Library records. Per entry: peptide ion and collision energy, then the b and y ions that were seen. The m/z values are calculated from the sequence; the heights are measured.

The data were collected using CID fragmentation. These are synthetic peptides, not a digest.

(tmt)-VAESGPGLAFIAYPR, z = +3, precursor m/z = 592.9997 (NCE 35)
productMz=175.119, i=4, ion=y1
productMz=272.172, i=15, ion=y2
productMz=329.239, i=4, ion=b1
productMz=383.716, i=6, ion=y6++
productMz=400.276, i=8, ion=b2
productMz=419.235, i=6, ion=y7++
productMz=435.235, i=100, ion=y3
productMz=504.287, i=8, ion=y9++
productMz=506.272, i=85, ion=y4
productMz=529.318, i=29, ion=b3
productMz=552.814, i=15, ion=y10++
productMz=581.324, i=35, ion=y11++
productMz=616.350, i=2, ion=b4
productMz=619.356, i=21, ion=y5
productMz=624.840, i=6, ion=y12++
productMz=673.372, i=48, ion=b5
productMz=689.362, i=6, ion=y13++
productMz=724.880, i=2, ion=y14++
productMz=766.425, i=40, ion=y6
productMz=770.425, i=10, ion=b6
productMz=827.446, i=12, ion=b7
productMz=837.462, i=15, ion=y7
productMz=940.530, i=6, ion=b8
productMz=1011.567, i=6, ion=b9
productMz=1158.636, i=2, ion=b10

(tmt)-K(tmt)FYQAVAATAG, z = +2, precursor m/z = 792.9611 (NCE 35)
productMz=548.831, i=20, ion=b5++
productMz=587.428, i=2, ion=b1
productMz=598.366, i=43, ion=b6++
productMz=633.884, i=76, ion=b7++
productMz=669.403, i=100, ion=b8++
productMz=719.927, i=79, ion=b9++
productMz=734.497, i=2, ion=b2
productMz=755.445, i=18, ion=b10++
productMz=897.560, i=2, ion=b3
productMz=1025.618, i=3, ion=b4
productMz=1096.656, i=3, ion=b5
productMz=1195.724, i=7, ion=b6
productMz=1266.761, i=3, ion=b7
productMz=1337.798, i=2, ion=b8

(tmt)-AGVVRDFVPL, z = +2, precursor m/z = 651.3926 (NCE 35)
productMz=229.155, i=33, ion=y2
productMz=301.207, i=4, ion=b1
productMz=328.223, i=3, ion=y3
productMz=356.737, i=4, ion=b5++
productMz=358.229, i=5, ion=b2
productMz=414.250, i=70, ion=b6++
productMz=423.248, i=2, ion=y7++
productMz=457.297, i=11, ion=b3
productMz=472.782, i=2, ion=y8++
productMz=487.785, i=46, ion=b7++
productMz=537.319, i=100, ion=b8++
productMz=556.366, i=9, ion=b4
productMz=585.845, i=32, ion=b9++
productMz=590.318, i=2, ion=y5
productMz=712.467, i=2, ion=b5
productMz=746.420, i=6, ion=y6
productMz=827.494, i=4, ion=b6
productMz=845.488, i=8, ion=y7
productMz=944.556, i=2, ion=y8
productMz=974.562, i=6, ion=b7
productMz=1001.578, i=12, ion=y9
productMz=1073.630, i=70, ion=b8

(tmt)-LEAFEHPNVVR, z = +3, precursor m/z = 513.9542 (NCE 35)
productMz=175.119, i=3, ion=y1
productMz=274.187, i=1, ion=y2
productMz=292.679, i=10, ion=y5++
productMz=343.254, i=1, ion=b1
productMz=361.209, i=11, ion=y6++
productMz=373.256, i=3, ion=y3
productMz=472.297, i=7, ion=b2
productMz=478.756, i=38, ion=b6++
productMz=487.299, i=8, ion=y4
productMz=499.264, i=2, ion=y8++
productMz=534.783, i=4, ion=y9++
productMz=543.334, i=9, ion=b3
productMz=584.352, i=100, ion=y5
productMz=599.304, i=1, ion=y10++
productMz=633.838, i=9, ion=b9++
productMz=683.372, i=9, ion=b10++
productMz=690.402, i=12, ion=b4
productMz=721.410, i=6, ion=y6
productMz=819.445, i=41, ion=b5
productMz=850.453, i=1, ion=y7
productMz=956.504, i=6, ion=b6

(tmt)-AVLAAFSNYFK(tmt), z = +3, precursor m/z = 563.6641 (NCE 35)
productMz=343.707, i=2, ion=y3++
productMz=376.276, i=59, ion=y1
productMz=400.729, i=7, ion=y4++
productMz=444.245, i=6, ion=y5++
productMz=513.360, i=9, ion=b3
productMz=517.779, i=7, ion=y6++
productMz=523.344, i=100, ion=y2
productMz=553.298, i=7, ion=y7++
productMz=584.397, i=80, ion=b4
productMz=655.434, i=21, ion=b5
productMz=686.407, i=14, ion=y3
productMz=694.892, i=2, ion=y10++
productMz=800.450, i=4, ion=y4
productMz=802.502, i=17, ion=b6
productMz=887.482, i=2, ion=y5
productMz=889.534, i=4, ion=b7
productMz=1003.577, i=7, ion=b8

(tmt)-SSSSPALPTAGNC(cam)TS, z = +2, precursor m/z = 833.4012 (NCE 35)
productMz=367.128, i=1, ion=y3
productMz=491.266, i=1, ion=b3
productMz=538.193, i=4, ion=y5
productMz=578.298, i=12, ion=b4
productMz=609.230, i=5, ion=y6
productMz=710.277, i=1, ion=y7
productMz=746.388, i=13, ion=b6
productMz=807.330, i=95, ion=y8
productMz=859.472, i=100, ion=b7
productMz=920.414, i=10, ion=y9
productMz=1057.573, i=6, ion=b9
productMz=1088.504, i=11, ion=y11
productMz=1128.610, i=10, ion=b10
productMz=1175.536, i=2, ion=y12
productMz=1185.631, i=1, ion=b11
productMz=1299.674, i=2, ion=b12

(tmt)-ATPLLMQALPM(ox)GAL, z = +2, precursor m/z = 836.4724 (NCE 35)
productMz=402.255, i=2, ion=b2
productMz=504.249, i=58, ion=y5
productMz=612.392, i=2, ion=b4
productMz=617.333, i=11, ion=y6
productMz=688.370, i=4, ion=y7
productMz=725.476, i=6, ion=b5
productMz=816.428, i=8, ion=y8
productMz=856.516, i=10, ion=b6
productMz=947.469, i=4, ion=y9
productMz=984.575, i=6, ion=b7
productMz=1055.612, i=17, ion=b8
productMz=1060.553, i=2, ion=y10
productMz=1168.696, i=100, ion=b9
productMz=1270.690, i=3, ion=y12

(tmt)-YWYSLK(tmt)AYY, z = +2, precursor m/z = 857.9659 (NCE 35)
productMz=393.234, i=31, ion=b1
productMz=416.182, i=15, ion=y3
productMz=579.313, i=26, ion=b2
productMz=650.379, i=100, ion=b6++
productMz=685.897, i=80, ion=b7++
productMz=742.376, i=22, ion=b3
productMz=767.429, i=93, ion=b8++
productMz=773.440, i=20, ion=y4
productMz=829.408, i=24, ion=b4
productMz=886.524, i=11, ion=y5
productMz=942.492, i=11, ion=b5
productMz=973.556, i=35, ion=y6
productMz=1136.619, i=38, ion=y7
productMz=1299.750, i=2, ion=b6
productMz=1322.698, i=43, ion=y8
productMz=1370.787, i=1, ion=b7

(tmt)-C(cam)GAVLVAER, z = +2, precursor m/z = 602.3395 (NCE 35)
productMz=175.119, i=13, ion=y1
productMz=237.637, i=1, ion=y4++
productMz=304.162, i=4, ion=y2
productMz=343.713, i=6, ion=y6++
productMz=375.199, i=11, ion=y3
productMz=390.201, i=30, ion=b1
productMz=407.743, i=2, ion=y8++
productMz=447.222, i=16, ion=b2
productMz=474.267, i=19, ion=y4
productMz=518.259, i=39, ion=b3
productMz=587.351, i=55, ion=y5
productMz=617.328, i=72, ion=b4
productMz=686.420, i=27, ion=y6
productMz=730.412, i=100, ion=b5
productMz=757.457, i=19, ion=y7
productMz=814.478, i=69, ion=y8
productMz=829.480, i=75, ion=b6
productMz=900.517, i=39, ion=b7
productMz=1029.560, i=66, ion=b8

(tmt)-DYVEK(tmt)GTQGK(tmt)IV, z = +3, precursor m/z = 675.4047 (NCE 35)
productMz=231.170, i=2, ion=y2
productMz=345.197, i=31, ion=b1
productMz=508.260, i=17, ion=b2
productMz=547.318, i=34, ion=b5++
productMz=575.829, i=21, ion=b6++
productMz=588.428, i=7, ion=y3
productMz=607.329, i=28, ion=b3
productMz=626.353, i=48, ion=b7++
productMz=644.921, i=59, ion=y8++
productMz=645.450, i=71, ion=y4
productMz=690.382, i=28, ion=b8++
productMz=709.443, i=31, ion=y9++
productMz=718.893, i=9, ion=b9++
productMz=736.371, i=36, ion=b4
productMz=758.977, i=29, ion=y10++
productMz=773.508, i=16, ion=y5
productMz=840.508, i=100, ion=y11++
productMz=874.556, i=17, ion=y6
productMz=931.577, i=24, ion=y7
productMz=1093.629, i=2, ion=b5

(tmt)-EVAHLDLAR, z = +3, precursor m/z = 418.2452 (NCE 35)
productMz=175.119, i=5, ion=y1
productMz=246.156, i=4, ion=y2
productMz=294.179, i=1, ion=y5++
productMz=333.692, i=100, ion=b4++
productMz=359.240, i=29, ion=y3
productMz=362.709, i=27, ion=y6++
productMz=390.234, i=19, ion=b5++
productMz=398.227, i=6, ion=y7++
productMz=447.748, i=40, ion=b6++
productMz=458.281, i=9, ion=b2
productMz=474.267, i=64, ion=y4
productMz=504.290, i=9, ion=b7++
productMz=529.318, i=81, ion=b3
productMz=539.808, i=7, ion=b8++
productMz=587.351, i=73, ion=y5
productMz=666.377, i=14, ion=b4
productMz=724.410, i=2, ion=y6

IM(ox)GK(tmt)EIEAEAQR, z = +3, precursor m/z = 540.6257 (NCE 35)
productMz=175.119, i=2, ion=y1
productMz=261.127, i=5, ion=b2
productMz=303.178, i=2, ion=y2
productMz=318.148, i=1, ion=b3
productMz=338.207, i=18, ion=b4++
productMz=374.215, i=8, ion=y3
productMz=402.728, i=29, ion=b5++
productMz=408.714, i=1, ion=y7++
productMz=459.270, i=34, ion=b6++
productMz=473.235, i=2, ion=y8++
productMz=503.257, i=31, ion=y4
productMz=523.791, i=24, ion=b7++
productMz=559.310, i=5, ion=b8++
productMz=574.294, i=27, ion=y5
productMz=623.831, i=5, ion=b9++
productMz=651.864, i=2, ion=y9++
productMz=659.350, i=4, ion=b10++
productMz=675.406, i=1, ion=b4
productMz=680.375, i=100, ion=y10++
productMz=703.337, i=60, ion=y6
productMz=723.379, i=3, ion=b11++
productMz=753.893, i=10, ion=y11++
productMz=804.449, i=2, ion=b5
productMz=816.421, i=14, ion=y7
productMz=945.464, i=6, ion=y8

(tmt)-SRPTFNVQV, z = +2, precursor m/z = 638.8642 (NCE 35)
productMz=246.145, i=3, ion=y2
productMz=317.202, i=2, ion=b1
productMz=345.213, i=2, ion=y3
productMz=409.740, i=2, ion=b5++
productMz=466.761, i=36, ion=b6++
productMz=473.303, i=8, ion=b2
productMz=480.767, i=1, ion=y8++
productMz=516.295, i=24, ion=b7++
productMz=580.325, i=100, ion=b8++
productMz=606.325, i=6, ion=y5
productMz=671.404, i=2, ion=b4
productMz=804.425, i=4, ion=y7
productMz=818.472, i=4, ion=b5
productMz=932.515, i=14, ion=b6
productMz=960.526, i=2, ion=y8
productMz=1031.583, i=27, ion=b7
productMz=1159.642, i=2, ion=b8

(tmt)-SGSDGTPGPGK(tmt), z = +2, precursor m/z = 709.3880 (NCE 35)
productMz=317.202, i=3, ion=b1
productMz=342.716, i=2, ion=y5++
productMz=374.224, i=4, ion=b2
productMz=376.276, i=14, ion=y1
productMz=433.297, i=3, ion=y2
productMz=461.256, i=7, ion=b3
productMz=479.264, i=3, ion=y8++
productMz=530.350, i=16, ion=y3
productMz=576.283, i=100, ion=b4
productMz=587.371, i=10, ion=y4
productMz=633.304, i=9, ion=b5
productMz=684.424, i=90, ion=y5
productMz=734.352, i=38, ion=b6
productMz=785.472, i=3, ion=y6
productMz=831.405, i=6, ion=b7
productMz=842.493, i=68, ion=y7
productMz=888.426, i=9, ion=b8
productMz=957.520, i=5, ion=y8
productMz=985.479, i=1, ion=b9
productMz=1042.500, i=3, ion=b10
productMz=1044.552, i=2, ion=y9
productMz=1101.574, i=3, ion=y10